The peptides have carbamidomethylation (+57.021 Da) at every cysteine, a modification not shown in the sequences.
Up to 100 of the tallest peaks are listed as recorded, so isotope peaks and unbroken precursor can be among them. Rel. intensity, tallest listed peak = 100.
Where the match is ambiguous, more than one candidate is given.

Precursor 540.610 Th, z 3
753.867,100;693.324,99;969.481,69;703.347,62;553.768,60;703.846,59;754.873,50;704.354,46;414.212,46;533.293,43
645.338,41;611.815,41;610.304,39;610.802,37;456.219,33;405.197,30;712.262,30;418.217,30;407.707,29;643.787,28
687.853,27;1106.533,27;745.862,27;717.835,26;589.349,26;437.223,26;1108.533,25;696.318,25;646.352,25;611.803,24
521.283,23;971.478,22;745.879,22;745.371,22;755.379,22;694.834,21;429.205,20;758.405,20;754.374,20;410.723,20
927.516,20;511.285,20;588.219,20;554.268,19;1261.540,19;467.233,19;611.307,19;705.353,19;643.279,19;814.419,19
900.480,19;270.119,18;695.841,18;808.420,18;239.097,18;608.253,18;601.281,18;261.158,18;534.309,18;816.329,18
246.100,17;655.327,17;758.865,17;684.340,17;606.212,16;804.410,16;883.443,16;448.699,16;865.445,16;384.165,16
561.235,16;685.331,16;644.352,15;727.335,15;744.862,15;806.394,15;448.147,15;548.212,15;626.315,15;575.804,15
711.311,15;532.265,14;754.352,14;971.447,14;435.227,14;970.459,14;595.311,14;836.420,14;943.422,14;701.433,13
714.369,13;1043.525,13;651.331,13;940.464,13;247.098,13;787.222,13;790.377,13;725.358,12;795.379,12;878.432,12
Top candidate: LTWLHYLCTGEVK
Confidence: confident, 99%
Mods: only the fixed ones
Chemical formula: C75H114N18O20S
Monoisotopic mass: 1618.8177 Da
Explained intensity: 37%
Backbone bonds with an ion: 8 of 12
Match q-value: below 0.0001
Neutral mass: 1618.808 Da
Matched peaks: internal LHY at 414.212; internal CTGE at 448.147; y5 at 533.293; y9 2+ at 553.768; y9 2+ isotope at 554.268; y10 2+ at 610.304; y10 2+ isotope at 610.802; y10 2+ 2nd isotope at 611.307; y6 at 693.324; y11-NH3 2+ at 694.834; y11 2+ at 703.347; y11 2+ isotope at 703.846; y11 2+ 2nd isotope at 704.354; y12-H2O 2+ at 744.862; y12-NH3 2+ at 745.371; y12-NH3 2+ isotope at 745.879; y12 2+ at 753.867; y12 2+ isotope at 754.374; y7 at 806.394; b6 at 814.419; b7 at 927.516; y8 at 969.481; y9 at 1106.533

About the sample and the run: Material from Homo sapiens was analysed. Conditions of this sample: material: esophagogastric junction tissue. The sample was digested using trypsin. Analysis was carried out on autoflex.